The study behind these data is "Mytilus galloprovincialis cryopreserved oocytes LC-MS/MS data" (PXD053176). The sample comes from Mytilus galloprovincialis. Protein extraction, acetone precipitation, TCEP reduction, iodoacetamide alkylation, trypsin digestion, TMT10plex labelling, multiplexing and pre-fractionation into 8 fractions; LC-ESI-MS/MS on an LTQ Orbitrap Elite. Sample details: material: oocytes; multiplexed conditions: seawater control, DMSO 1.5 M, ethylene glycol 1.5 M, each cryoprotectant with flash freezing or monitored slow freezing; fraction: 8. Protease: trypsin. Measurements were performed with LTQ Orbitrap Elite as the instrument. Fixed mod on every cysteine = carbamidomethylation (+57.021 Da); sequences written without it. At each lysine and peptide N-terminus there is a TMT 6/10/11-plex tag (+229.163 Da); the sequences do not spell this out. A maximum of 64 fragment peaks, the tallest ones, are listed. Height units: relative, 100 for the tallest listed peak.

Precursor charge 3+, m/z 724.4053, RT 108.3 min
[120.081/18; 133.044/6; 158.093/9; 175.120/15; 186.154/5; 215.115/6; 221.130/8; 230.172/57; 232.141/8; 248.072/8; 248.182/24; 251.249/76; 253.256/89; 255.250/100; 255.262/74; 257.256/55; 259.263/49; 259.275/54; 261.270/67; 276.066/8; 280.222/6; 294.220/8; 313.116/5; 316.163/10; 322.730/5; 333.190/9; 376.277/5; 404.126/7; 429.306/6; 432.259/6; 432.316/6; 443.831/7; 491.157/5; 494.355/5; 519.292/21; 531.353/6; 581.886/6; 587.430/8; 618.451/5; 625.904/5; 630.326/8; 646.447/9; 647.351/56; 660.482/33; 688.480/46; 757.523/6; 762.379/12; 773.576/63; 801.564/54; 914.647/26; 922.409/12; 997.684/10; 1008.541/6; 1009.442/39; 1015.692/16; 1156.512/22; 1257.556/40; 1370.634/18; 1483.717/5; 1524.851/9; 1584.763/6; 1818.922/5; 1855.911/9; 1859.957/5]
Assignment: KTIITFSCDQSVTGR (99%)
Formula: C88[13C]8H161N23[15N]2O29S; Share of listed intensity explained: 50%; Cleavages seen: 14 of 14; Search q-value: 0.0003; Protein match: Insulin-like growth factor 2 receptor (MGAL_10B031949, A0A8B6CYI6); Observed mass: 2170.194 Da; Order not fixed by the main ion series: none
Interpreted peaks:
[120.081/18 = Imm-F; 133.044/6 = Imm-C(cam); 158.093/9 = y1-NH3; 175.120/15 = y1; 186.154/5 = ?; 215.115/6 = y2-NH3; 221.130/8 = ?; 230.172/57 = intact tag; 232.141/8 = y2; 248.072/8 = int SC; 248.182/24 = ?; 251.249/76 = ?; 253.256/89 = ?; 255.250/100 = ?; 255.262/74 = ?; 257.256/55 = ?; 259.263/49 = ?; 259.275/54 = ?; 261.270/67 = ?; 276.066/8 = int CD; 280.222/6 = ?; 294.220/8 = b1(2+); 313.116/5 = ?; 316.163/10 = y3-NH3; 322.730/5 = ?; 333.190/9 = y3; 376.277/5 = ?; 404.126/7 = int CDQ; 429.306/6 = ?; 432.259/6 = y4; 432.316/6 = ?; 443.831/7 = ?; 491.157/5 = int SCDQ; 494.355/5 = ?; 519.292/21 = y5; 531.353/6 = ?; 581.886/6 = b6(2+); 587.430/8 = b1; 618.451/5 = ?; 625.904/5 = ?; 630.326/8 = y6-NH3; 646.447/9 = ?; 647.351/56 = y6; 660.482/33 = a2; 688.480/46 = b2; 757.523/6 = ?; 762.379/12 = y7; 773.576/63 = a3; 801.564/54 = b3; 914.647/26 = b4; 922.409/12 = y8; 997.684/10 = b5-H2O; 1008.541/6 = ?; 1009.442/39 = y9; 1015.692/16 = b5; 1156.512/22 = y10; 1257.556/40 = y11; 1370.634/18 = y12; 1483.717/5 = y13; 1524.851/9 = b9; 1584.763/6 = y14; 1818.922/5 = ?; 1855.911/9 = ?; 1859.957/5 = ?]